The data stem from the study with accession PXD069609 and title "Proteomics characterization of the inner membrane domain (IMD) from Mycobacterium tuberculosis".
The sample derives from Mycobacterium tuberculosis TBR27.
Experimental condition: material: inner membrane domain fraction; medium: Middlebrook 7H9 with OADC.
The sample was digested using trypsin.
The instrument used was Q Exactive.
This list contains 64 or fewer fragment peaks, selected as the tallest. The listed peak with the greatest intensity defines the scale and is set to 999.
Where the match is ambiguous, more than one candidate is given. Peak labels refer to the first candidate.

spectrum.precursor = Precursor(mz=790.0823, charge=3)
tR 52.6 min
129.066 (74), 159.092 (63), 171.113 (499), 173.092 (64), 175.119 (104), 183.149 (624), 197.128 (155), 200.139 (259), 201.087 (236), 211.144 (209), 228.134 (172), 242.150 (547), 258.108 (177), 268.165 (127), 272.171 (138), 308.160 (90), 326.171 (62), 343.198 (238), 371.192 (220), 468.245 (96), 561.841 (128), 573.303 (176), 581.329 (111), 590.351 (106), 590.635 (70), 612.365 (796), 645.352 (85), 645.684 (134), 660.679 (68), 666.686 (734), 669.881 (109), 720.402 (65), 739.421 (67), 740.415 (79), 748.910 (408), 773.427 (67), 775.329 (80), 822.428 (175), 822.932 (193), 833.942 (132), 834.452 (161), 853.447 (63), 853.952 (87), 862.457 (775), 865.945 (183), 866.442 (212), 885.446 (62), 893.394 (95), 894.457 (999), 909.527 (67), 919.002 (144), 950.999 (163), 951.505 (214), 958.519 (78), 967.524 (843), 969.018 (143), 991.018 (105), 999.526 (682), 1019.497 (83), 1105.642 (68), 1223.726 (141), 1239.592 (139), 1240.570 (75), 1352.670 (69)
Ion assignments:
mz,ion
175.12,y1 +R
272.17,y2 +P
561.84,y10++
1223.73,y11 +T
612.37,y11++
669.88,y12++ +D
720.40,y13++ +T
748.91,y14++ +G
822.43,y15++ +M(+15.99)
865.95,y16++ +S
894.46,y17++ +G
951.00,y18++ +I
999.53,y19++ +P
171.11,b2 +LG
242.15,b3 +A
371.19,b4 +E
468.25,b5 +P
581.33,b6 +I
739.42,y6-NH3
909.53,y8-NH3
1105.64,y10-NH3
833.94,y16-CH4SO++
862.46,y17-CH4SO++
885.45,y17-H2O++
919.00,y18-CH4SO++
967.52,y19-CH4SO++
991.02,y19-NH3++
343.20,a4
129.07,internal GA
173.09,internal AE-CO
183.15,internal PI-CO
197.13,internal PV
201.09,internal AE
211.14,internal PI
258.11,internal GAE
268.17,internal PIG
822.93,y15++ isotope
834.45,y16-CH4SO++ isotope
866.44,y16++ isotope
951.51,y18++ isotope
Candidates, best first: {"LGAEPIGSM(+15.99)GTDTPVAVLSQRPR": "almost certain"}
Modifications: oxidation on M9
Intensity explained: 77%
Cleavages seen: 14 of 22
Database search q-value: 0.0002
Taxon: Mycobacterium tuberculosis
Stretches of unproven order: L1-G2, P14-R21